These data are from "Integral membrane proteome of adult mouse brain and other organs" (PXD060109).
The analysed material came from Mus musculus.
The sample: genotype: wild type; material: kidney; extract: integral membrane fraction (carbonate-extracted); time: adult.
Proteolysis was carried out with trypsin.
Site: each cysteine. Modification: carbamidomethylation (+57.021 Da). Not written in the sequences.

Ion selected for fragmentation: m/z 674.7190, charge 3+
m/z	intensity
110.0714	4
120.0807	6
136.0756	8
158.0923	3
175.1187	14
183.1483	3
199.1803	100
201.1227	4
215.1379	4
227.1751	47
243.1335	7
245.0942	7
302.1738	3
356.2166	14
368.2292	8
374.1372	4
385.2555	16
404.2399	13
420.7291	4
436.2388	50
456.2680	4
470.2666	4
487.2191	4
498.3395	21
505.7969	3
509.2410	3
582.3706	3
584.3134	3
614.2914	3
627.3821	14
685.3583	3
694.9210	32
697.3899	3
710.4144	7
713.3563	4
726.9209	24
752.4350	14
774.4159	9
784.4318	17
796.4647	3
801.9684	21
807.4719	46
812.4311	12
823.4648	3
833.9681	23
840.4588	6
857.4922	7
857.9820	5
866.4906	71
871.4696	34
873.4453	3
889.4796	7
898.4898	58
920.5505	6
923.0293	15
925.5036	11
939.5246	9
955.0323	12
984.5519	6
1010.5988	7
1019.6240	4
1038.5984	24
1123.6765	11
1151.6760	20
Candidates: {"LLEVDNRVVLPM[+15.9949]ELPIR": "99%"}
Modifications: oxidation on M12
Chemical formula: C90H156N24O26S
Mass error: +0.4 ppm
Intensity explained: 89%
Residues whose order the peaks leave open: N6-R7, P15-I16
Ions assigned:
110.0714	4	?
120.0807	6	?
136.0756	8	?
158.0923	3	y1-NH3
175.1187	14	y1
183.1483	3	?
199.1803	100	a2
201.1227	4	?
215.1379	4	internal LE-CO
227.1751	47	b2
243.1335	7	internal LE
245.0942	7	internal PM[+15.9949]
302.1738	3	?
356.2166	14	b3
368.2292	8	y3-NH3
374.1372	4	internal PM[+15.9949]E
385.2555	16	y3
404.2399	13	y7-CH4SO(2+)
420.7291	4	b7(2+)
436.2388	50	y7(2+)
456.2680	4	?
470.2666	4	b8(2+)
487.2191	4	internal LPM[+15.9949]E
498.3395	21	y4
505.7969	3	?
509.2410	3	?
582.3706	3	?
584.3134	3	?
614.2914	3	?
627.3821	14	y5
685.3583	3	?
694.9210	32	y12-CH4SO(2+)
697.3899	3	?
710.4144	7	y6-CH4SO
713.3563	4	?
726.9209	24	y12(2+)
752.4350	14	y13-CH4SO(2+)
774.4159	9	y6
784.4318	17	y13(2+)
796.4647	3	?
801.9684	21	y14-CH4SO(2+)
807.4719	46	y7-CH4SO
812.4311	12	?
823.4648	3	?
833.9681	23	y14(2+)
840.4588	6	b7
857.4922	7	?
857.9820	5	?
866.4906	71	y15-CH4SO(2+)
871.4696	34	y7
873.4453	3	?
889.4796	7	y15-H2O(2+)
898.4898	58	y15(2+)
920.5505	6	y8-CH4SO
923.0293	15	y16-CH4SO(2+)
925.5036	11	?
939.5246	9	b8
955.0323	12	y16(2+)
984.5519	6	y8
1010.5988	7	a9
1019.6240	4	y9-CH4SO
1038.5984	24	b9
1123.6765	11	a10
1151.6760	20	b10